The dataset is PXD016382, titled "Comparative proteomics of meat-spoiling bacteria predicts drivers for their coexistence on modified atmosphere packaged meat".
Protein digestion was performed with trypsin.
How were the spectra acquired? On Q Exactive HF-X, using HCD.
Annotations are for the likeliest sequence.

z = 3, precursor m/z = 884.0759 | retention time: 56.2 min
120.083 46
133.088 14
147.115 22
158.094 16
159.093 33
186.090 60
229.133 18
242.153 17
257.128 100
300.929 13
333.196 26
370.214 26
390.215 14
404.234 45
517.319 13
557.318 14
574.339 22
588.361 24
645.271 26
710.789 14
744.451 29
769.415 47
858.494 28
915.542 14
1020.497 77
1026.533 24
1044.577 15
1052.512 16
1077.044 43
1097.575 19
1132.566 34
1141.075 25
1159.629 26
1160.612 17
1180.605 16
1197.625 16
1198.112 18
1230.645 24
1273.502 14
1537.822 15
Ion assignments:
147.115	y1
333.196	y2
404.234	y3
517.319	y4
588.361	y5
744.451	y7
858.494	y8
1044.577	y9
1230.645	y11
1273.502	b12
710.789	b13²⁺
120.083	immonium F
159.093	immonium W
Ranked matches:
- MIHDTMNGDGSNFADWNGVAIAWK, 0.90
Chemical formula: C116H168N32O36S2
Precursor error: +12.0 ppm
Explained intensity: 31%
Precursor neutral mass: 2649.206 Da
Residues the ladder does not order: M1-N12, A14-D15, G18-V19